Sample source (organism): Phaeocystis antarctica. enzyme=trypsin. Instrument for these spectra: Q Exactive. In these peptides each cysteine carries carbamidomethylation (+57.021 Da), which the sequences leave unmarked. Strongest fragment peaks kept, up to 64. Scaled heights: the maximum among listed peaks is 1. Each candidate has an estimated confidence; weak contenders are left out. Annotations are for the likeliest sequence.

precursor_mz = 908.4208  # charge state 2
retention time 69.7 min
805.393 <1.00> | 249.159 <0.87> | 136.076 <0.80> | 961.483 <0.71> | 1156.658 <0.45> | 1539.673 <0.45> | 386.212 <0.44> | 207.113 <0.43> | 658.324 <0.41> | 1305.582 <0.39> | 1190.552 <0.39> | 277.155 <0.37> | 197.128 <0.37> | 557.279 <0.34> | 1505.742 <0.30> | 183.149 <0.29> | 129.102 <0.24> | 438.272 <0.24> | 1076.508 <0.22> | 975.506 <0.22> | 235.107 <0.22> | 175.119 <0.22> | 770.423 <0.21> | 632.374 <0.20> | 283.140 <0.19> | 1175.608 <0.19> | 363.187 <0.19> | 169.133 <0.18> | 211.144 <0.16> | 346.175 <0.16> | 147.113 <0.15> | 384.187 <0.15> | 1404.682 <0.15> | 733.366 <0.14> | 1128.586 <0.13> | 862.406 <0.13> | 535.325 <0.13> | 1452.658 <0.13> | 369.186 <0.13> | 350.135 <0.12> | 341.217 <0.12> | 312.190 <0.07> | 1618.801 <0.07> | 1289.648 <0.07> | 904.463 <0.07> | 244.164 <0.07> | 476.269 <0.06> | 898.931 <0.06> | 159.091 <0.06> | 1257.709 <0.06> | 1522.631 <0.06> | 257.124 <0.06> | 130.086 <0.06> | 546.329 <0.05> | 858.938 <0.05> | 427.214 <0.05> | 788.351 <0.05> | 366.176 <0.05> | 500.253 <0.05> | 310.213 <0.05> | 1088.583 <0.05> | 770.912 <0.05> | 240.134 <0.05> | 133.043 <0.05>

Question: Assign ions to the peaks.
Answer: y7 at 805.393 | a2 at 249.159 | immonium Y at 136.076 | y9 at 961.483 | y14 at 1539.673 | y3 at 386.212 | int. SF-CO at 207.113 | y6 at 658.324 | y12 at 1305.582 | y11 at 1190.552 | b2 at 277.155 | y5 at 557.279 | y10 at 1076.508 | int. SF at 235.107 | y1 at 175.119 | b3-H2O at 346.175 | y13 at 1452.658 | y3-NH3 at 369.186 | int. SFD at 350.135 | y8 at 904.463 | y14-NH3 at 1522.631 | y4 at 500.253

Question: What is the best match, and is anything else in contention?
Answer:
- YLSFDNDGVFTGNPNR, probability 99%

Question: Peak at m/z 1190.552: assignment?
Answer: Peak m/z 1190.552 -> y11: the last 11 residues (NDGVFTGNPNR), charge 1+.

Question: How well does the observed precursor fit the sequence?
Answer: The expected m/z is 908.4185, making the error +2.6 ppm.

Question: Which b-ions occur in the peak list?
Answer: b2.

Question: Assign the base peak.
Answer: The identity of the m/z 805.393 peak is y7: the last 7 residues (FTGNPNR), charge 1+.